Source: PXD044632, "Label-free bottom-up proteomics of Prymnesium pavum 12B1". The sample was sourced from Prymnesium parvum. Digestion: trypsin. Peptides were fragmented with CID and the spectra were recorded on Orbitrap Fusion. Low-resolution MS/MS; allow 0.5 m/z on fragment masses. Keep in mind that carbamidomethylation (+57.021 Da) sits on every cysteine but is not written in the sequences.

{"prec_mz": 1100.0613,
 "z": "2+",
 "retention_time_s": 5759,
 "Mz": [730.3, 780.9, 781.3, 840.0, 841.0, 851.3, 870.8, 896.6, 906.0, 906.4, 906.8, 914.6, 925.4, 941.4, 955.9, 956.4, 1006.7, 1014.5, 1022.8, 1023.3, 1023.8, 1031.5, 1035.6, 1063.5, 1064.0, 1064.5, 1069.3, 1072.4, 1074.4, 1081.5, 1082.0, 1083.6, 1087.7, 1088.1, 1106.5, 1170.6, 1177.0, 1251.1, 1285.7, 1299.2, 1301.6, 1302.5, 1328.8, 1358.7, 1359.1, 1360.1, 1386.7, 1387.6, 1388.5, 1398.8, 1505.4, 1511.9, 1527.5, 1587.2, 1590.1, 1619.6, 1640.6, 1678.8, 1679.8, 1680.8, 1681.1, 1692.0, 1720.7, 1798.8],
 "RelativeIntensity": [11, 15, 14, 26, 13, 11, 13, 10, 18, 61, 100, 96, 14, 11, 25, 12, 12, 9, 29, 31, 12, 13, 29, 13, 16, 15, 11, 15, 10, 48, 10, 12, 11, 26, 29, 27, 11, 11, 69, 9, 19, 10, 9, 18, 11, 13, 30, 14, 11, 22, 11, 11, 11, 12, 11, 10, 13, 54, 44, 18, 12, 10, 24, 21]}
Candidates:
- TNANGTELLDAGQPESLLVTR [90%]
Mods: none; Chemical formula: C92H155N27O35; Mass error: -4.5 ppm; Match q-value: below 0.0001; Species: Prymnesium parvum; Order not shown by the fragments: T1-E7, A11-Q13, P14-R21
Peaks accounted for:
mz,ion
914.6,y8
1285.7,y12
1170.6,y11
1398.8,y13
1083.6,b11-NH3
1511.9,y14